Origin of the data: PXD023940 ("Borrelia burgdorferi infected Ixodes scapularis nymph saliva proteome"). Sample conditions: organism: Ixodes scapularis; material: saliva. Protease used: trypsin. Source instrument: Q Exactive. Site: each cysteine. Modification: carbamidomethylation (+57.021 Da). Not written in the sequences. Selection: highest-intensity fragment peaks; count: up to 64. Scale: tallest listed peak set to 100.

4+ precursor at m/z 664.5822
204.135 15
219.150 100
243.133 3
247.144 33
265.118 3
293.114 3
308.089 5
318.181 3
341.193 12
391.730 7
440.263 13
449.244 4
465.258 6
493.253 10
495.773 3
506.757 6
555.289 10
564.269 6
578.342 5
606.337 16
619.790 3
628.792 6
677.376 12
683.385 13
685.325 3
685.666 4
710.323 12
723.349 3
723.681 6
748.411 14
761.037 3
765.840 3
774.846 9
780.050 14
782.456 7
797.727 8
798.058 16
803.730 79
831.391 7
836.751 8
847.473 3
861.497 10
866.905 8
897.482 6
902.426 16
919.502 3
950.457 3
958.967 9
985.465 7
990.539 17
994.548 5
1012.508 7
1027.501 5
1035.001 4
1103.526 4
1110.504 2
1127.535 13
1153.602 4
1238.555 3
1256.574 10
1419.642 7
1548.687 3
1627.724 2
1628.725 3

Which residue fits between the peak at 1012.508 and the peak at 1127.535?
That is a gap of 115.027, so it matches aspartate (D) (residue mass 115.027).

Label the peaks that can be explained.
y2 (204.135); y3 (341.193); y4 (440.263); y5 (555.289); y6 (683.385); y7 (782.456); y7(2+) (391.730); y8 (897.482); y8(2+) (449.244); y9 (1012.508); y9(2+) (506.757); y10 (1127.535); y10(2+) (564.269); y11 (1256.574); y11(2+) (628.792); y12 (1419.642); y12(2+) (710.323); y13 (1548.687); y13(2+) (774.846); y14(2+) (831.391); y15(2+) (866.905); y16(2+) (902.426); y17(2+) (958.967); y18(2+) (1027.501); y19(3+) (723.349); y20(3+) (761.037); y21(3+) (780.050); y22(3+) (803.730); y23(3+) (836.751); b2 (247.144); b3 (318.181); b10 (994.548); y10-NH3 (1110.504); y11-H2O(2+) (619.790); y13-H2O(2+) (765.840); y17-NH3(2+) (950.457); a2 (219.150); internal-LE (243.133); internal-EY-CO (265.118); internal-EY (293.114); y19(3+) iso1 (723.681)

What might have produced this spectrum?
FVAGLNHLAALEYEDDDVKDVHGK [firm, 99%]

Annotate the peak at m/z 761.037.
The signal at m/z 761.037 is annotated y20(3+): the last 20 residues (LNHLAALEYEDDDVKDVHGK), charge 3+.

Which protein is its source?
Hemelipoglycoprotein, putative (IscW_ISCW021709, B7Q406, Ixodes scapularis), residues 319 to 342.

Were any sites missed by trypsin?
Yes: after K19 (1 in all).